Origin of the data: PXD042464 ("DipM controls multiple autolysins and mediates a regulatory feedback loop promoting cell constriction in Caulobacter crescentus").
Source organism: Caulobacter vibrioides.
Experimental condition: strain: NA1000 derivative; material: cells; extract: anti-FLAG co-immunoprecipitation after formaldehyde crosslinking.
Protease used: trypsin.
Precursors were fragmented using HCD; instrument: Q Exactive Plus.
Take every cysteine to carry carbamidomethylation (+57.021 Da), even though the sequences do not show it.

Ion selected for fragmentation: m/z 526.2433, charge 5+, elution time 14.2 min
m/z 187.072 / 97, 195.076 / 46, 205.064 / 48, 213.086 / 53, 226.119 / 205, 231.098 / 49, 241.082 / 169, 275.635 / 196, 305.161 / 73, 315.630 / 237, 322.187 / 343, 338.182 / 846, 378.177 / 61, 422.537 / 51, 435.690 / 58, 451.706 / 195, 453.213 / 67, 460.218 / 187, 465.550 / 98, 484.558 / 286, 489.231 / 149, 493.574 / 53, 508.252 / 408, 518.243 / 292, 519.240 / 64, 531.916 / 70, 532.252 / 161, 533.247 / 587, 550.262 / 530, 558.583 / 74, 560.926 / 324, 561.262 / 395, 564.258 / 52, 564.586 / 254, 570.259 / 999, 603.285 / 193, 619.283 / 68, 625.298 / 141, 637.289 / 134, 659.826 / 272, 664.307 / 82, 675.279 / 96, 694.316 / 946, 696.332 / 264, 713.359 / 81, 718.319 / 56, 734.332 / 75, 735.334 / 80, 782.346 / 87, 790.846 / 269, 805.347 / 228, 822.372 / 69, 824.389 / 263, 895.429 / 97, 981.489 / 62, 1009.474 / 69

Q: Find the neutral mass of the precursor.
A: 2626.180 Da. Working: subtract the proton mass 1.00728 from the m/z, then multiply by 5.

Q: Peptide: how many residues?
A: Peptide length = 23 residues.

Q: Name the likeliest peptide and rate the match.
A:
1) DDRPRDDRPAAEGEQPQGEGEFR (99%)

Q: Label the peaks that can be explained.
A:
| m/z | ion |
|---|---|
| 570.259 | b15+++ |
| 694.316 | y6 |
| 508.252 | y4 |
| 322.187 | y2 |
| 484.558 | b13+++ |
| 790.846 | b14++ |
| 805.347 | y7-NH3 |
| 226.119 | y3++ |
| 451.706 | y8-NH3++ |
| 460.218 | y8++ |
| 637.289 | y5 |
| 465.550 | b12+++ |
| 187.072 | int. EG |
| 782.346 | b14-NH3++ |
| 664.307 | b18+++ |
| 305.161 | y2-NH3 |
| 822.372 | y7 |
| 619.283 | y5-H2O |
| 378.177 | b6++ |
| 435.690 | b7++ |
| 422.537 | b11+++ |

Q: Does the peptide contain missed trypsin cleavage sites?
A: The count is 1, after R5.

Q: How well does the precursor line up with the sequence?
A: The deviation from the calculated m/z of 526.2424 is +1.7 ppm.